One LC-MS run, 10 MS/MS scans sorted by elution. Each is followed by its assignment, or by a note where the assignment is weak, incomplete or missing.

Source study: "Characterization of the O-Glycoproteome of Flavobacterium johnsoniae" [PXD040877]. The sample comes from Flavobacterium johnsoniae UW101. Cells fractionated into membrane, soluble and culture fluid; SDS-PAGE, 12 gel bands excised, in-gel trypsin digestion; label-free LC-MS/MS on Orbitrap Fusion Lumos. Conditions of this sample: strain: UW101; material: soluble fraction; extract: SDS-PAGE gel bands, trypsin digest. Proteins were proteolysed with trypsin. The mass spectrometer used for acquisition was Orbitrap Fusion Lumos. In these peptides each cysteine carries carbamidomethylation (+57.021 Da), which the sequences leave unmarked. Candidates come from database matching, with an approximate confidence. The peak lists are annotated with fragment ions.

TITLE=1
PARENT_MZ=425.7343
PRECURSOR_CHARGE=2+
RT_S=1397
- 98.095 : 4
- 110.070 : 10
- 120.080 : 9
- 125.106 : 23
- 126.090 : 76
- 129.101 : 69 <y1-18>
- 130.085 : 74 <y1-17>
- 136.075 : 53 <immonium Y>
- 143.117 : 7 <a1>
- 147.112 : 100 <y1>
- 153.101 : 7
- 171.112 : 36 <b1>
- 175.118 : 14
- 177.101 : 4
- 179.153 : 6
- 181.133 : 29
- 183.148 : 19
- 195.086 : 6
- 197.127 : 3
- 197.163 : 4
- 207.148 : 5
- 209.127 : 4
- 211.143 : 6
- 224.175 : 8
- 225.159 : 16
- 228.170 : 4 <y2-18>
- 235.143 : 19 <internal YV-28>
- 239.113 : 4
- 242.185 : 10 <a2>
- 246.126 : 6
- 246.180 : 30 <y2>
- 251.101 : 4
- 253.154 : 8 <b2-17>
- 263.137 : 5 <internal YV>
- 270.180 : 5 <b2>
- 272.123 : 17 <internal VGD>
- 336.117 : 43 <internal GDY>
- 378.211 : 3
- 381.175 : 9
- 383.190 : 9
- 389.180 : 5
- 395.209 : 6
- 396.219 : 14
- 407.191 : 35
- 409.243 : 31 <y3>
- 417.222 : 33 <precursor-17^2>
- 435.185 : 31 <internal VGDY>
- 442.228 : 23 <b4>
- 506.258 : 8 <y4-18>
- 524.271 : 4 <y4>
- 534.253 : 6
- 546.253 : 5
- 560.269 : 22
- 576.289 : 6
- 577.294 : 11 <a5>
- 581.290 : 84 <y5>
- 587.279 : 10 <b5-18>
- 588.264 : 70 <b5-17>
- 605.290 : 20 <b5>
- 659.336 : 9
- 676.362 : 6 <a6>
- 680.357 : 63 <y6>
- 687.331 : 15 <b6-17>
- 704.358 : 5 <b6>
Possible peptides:
  [Acetyl]-KVGDYVK: fairly confident, 90%

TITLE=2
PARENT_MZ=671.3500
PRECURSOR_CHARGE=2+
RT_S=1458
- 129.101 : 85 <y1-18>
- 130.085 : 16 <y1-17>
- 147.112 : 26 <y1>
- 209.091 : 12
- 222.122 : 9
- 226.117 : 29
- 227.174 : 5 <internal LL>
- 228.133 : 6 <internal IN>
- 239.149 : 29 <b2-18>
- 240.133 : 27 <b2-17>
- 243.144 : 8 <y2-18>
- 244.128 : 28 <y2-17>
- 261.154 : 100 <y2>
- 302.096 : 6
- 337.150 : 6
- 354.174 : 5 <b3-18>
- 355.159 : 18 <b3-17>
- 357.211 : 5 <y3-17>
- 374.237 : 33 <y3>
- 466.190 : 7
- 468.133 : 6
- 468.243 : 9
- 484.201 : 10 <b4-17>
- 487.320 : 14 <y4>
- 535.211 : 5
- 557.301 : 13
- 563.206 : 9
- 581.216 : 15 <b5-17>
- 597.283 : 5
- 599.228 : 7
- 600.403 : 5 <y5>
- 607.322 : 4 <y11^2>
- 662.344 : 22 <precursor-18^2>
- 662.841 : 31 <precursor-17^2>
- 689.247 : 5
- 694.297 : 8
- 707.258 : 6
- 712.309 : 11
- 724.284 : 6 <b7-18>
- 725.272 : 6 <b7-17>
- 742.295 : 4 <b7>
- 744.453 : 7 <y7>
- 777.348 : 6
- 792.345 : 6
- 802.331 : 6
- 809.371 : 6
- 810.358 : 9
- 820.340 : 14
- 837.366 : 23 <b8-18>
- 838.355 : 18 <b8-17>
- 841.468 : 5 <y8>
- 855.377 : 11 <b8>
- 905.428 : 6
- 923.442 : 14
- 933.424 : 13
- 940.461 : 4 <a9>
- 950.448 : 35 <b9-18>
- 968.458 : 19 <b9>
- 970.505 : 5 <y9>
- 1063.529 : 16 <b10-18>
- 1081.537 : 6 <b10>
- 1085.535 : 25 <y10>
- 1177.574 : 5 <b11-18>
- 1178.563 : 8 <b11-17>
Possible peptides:
  QKDED[Dehydrated]GSLLINK: leaning, 80%
  QKDE[Dehydrated]DGSLLINK: doubtful, 5%
Same sequence; the site is what is uncertain.

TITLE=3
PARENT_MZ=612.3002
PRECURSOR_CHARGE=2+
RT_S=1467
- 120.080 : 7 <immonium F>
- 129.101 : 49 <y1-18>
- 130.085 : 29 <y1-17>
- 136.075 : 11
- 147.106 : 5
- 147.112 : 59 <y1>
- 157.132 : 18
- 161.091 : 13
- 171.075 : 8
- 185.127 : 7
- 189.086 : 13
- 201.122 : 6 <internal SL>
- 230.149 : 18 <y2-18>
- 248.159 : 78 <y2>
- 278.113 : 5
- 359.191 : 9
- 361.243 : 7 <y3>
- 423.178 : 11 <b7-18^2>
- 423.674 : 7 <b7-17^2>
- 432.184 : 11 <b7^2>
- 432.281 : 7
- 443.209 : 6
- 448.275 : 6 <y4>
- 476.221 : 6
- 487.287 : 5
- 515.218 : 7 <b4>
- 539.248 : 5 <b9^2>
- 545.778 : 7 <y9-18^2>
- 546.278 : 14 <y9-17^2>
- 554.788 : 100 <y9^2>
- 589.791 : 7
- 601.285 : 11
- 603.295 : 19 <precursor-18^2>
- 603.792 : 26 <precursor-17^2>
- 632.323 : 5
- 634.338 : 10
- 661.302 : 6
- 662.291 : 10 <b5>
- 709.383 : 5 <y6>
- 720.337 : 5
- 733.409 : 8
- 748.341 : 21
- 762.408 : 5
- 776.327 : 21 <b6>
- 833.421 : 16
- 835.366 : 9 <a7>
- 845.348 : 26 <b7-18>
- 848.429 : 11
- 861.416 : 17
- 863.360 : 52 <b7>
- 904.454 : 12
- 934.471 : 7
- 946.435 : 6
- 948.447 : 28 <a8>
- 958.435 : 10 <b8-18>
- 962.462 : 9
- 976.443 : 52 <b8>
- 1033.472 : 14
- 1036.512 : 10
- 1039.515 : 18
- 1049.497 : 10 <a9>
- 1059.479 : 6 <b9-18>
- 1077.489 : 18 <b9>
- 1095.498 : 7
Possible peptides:
  N[Deamidated]NREFNSLTK: confident, 98%

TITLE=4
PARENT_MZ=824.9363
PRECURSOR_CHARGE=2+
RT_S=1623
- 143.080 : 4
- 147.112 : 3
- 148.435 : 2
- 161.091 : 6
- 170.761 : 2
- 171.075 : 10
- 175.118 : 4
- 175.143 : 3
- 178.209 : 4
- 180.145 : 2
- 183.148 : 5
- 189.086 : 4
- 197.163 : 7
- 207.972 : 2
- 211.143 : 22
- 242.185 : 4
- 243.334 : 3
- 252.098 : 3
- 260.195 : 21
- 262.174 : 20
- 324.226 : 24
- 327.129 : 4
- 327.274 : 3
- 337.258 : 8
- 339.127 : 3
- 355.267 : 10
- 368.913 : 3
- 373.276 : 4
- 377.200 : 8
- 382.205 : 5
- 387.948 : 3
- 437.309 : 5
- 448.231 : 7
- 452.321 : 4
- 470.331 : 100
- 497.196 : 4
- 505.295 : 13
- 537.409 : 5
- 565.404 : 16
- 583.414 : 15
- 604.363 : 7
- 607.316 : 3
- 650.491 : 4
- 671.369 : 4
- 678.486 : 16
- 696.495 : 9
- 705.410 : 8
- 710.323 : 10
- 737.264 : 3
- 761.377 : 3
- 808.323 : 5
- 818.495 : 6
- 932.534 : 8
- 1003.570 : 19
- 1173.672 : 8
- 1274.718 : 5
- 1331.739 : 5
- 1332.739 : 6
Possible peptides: no peptide assigned

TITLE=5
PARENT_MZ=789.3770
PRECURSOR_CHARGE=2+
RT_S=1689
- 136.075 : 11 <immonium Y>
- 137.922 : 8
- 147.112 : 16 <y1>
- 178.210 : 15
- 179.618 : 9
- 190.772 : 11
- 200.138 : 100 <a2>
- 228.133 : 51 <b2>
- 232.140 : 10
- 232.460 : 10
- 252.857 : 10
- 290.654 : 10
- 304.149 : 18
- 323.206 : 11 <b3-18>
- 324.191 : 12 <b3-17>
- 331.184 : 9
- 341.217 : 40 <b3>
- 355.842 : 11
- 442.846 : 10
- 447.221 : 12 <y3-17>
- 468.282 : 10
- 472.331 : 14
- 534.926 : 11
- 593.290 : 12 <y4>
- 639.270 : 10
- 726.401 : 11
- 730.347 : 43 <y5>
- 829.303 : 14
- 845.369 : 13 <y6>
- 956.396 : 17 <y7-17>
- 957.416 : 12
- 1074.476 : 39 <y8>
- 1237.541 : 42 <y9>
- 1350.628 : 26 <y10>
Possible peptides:
  NLLYTQDHEW[Dioxidation]VK: fairly confident, 85%

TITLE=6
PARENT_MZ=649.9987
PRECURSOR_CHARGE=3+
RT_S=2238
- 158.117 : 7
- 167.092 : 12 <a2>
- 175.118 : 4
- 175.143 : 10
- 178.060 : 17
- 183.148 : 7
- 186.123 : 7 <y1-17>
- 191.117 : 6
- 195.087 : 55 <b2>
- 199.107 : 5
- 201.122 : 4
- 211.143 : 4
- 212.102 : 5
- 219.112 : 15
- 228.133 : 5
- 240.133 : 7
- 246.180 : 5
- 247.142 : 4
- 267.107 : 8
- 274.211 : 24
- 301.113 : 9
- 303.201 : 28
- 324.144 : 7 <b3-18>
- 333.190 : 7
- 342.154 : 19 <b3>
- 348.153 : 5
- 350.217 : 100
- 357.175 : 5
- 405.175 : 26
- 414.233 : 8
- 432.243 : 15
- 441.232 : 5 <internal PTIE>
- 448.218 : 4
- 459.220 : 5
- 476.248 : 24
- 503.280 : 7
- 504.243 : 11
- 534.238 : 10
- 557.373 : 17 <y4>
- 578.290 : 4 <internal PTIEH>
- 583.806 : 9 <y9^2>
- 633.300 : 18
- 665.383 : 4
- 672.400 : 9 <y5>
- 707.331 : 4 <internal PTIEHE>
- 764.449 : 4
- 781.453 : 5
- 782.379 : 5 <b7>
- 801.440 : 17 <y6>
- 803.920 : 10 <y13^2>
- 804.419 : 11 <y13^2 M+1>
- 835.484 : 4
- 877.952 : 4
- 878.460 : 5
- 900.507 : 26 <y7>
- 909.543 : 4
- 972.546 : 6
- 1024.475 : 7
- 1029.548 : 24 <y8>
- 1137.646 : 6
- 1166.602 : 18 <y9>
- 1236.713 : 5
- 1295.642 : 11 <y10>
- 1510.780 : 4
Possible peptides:
  GHFPTIEHEVEDLIQR[Dimethyl]: leaning, 75%

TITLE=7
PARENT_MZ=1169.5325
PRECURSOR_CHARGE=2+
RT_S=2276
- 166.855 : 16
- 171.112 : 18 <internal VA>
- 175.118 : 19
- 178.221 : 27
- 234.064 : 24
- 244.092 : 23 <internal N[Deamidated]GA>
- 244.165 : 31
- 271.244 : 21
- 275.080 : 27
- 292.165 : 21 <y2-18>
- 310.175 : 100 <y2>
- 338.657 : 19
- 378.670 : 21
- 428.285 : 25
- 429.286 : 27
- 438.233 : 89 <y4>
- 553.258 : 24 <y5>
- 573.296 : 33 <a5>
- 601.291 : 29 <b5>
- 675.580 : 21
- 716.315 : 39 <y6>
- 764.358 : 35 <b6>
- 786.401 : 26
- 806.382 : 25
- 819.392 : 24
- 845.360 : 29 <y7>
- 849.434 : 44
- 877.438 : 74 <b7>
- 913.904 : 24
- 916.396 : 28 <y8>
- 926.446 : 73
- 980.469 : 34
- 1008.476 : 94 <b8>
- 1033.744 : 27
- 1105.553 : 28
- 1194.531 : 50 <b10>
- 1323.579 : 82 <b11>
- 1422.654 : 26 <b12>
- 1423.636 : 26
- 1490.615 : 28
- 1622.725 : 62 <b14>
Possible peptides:
  RDESIYLMGEEVAEYN[Deamidated]GAYK: fairly confident, 90%

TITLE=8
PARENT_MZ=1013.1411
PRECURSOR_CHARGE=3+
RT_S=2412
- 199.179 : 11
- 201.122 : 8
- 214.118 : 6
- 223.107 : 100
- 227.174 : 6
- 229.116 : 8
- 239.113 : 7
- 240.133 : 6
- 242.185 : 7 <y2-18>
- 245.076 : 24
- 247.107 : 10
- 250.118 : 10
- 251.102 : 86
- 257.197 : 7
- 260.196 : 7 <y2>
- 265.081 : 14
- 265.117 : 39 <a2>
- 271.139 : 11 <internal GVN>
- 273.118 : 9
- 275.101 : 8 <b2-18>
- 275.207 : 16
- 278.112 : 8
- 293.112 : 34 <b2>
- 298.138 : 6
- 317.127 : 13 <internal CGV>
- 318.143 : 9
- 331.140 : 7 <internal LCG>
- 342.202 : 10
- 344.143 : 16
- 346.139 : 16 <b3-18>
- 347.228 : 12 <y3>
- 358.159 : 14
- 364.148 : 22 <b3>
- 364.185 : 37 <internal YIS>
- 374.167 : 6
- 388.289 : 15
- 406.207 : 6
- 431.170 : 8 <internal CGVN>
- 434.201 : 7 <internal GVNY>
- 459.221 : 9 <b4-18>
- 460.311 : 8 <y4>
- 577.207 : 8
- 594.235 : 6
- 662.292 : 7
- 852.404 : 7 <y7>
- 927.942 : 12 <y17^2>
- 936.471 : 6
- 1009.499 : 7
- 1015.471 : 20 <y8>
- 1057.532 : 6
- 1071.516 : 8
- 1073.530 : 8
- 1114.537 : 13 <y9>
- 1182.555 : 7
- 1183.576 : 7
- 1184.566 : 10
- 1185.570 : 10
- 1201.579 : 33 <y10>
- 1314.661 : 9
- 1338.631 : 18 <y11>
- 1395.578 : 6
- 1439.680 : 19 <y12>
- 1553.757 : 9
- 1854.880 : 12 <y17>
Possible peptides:
  EYALCGVNYISSGALTHSVYNM[Dioxidation]DLSLK: tentative, 40%

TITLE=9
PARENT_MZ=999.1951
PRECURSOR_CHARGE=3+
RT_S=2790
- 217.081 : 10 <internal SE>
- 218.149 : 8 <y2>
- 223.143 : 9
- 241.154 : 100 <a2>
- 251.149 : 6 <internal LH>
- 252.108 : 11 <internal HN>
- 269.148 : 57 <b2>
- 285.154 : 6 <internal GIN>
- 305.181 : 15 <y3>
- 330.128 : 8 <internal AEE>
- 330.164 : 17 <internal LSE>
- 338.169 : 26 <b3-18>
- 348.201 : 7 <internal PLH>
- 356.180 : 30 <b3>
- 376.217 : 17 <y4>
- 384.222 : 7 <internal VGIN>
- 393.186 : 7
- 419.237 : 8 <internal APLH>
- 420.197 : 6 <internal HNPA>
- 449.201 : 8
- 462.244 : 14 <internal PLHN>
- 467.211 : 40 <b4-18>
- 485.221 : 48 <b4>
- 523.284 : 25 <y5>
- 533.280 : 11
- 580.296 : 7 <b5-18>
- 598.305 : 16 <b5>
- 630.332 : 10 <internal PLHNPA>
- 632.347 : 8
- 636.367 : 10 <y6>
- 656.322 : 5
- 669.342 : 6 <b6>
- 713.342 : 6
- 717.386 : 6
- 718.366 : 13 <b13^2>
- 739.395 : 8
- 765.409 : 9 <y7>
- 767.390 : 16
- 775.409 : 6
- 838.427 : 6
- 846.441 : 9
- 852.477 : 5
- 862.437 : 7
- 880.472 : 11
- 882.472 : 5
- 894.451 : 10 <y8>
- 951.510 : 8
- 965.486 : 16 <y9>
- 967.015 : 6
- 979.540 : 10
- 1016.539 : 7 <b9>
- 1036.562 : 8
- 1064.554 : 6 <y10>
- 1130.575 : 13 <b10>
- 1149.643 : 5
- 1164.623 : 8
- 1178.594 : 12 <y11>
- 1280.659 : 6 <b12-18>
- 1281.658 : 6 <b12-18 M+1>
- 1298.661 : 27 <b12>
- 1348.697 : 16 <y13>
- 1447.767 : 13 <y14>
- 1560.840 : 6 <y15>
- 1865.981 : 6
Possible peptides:
  [Delta:H(2)C(2)]-ELSELAPLHNPAHLVGINVAEEIFASAK: fairly confident, 90%

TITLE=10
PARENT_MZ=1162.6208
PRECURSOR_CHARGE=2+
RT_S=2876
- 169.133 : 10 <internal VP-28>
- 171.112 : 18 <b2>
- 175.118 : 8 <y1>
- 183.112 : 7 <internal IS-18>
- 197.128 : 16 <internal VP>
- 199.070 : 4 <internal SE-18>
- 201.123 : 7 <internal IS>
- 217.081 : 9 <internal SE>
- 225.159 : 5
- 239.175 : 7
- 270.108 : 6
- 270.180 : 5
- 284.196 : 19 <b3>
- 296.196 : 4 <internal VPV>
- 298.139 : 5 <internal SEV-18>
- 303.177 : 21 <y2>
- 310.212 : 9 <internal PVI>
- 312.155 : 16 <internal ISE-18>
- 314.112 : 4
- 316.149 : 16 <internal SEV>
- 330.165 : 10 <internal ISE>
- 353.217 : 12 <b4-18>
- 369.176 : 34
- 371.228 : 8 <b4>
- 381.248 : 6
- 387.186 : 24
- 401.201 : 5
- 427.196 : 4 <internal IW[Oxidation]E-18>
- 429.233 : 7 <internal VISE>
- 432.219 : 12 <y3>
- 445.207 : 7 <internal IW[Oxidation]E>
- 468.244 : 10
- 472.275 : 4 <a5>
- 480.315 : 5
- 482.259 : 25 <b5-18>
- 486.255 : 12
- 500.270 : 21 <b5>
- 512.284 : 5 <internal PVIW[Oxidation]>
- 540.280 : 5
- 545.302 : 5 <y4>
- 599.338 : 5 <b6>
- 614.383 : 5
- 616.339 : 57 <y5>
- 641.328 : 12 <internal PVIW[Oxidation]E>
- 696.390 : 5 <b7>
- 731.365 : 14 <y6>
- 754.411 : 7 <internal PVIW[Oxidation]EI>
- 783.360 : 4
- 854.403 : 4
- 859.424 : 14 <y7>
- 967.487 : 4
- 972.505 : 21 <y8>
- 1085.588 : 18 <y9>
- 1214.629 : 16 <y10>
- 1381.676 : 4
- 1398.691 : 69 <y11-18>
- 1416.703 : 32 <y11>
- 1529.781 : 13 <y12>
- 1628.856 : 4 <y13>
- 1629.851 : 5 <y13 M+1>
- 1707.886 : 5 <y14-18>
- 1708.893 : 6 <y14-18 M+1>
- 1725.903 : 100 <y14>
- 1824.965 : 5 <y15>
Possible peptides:
  AVISEVPVIW[Oxidation]EILQDAIEQR: fairly confident, 90%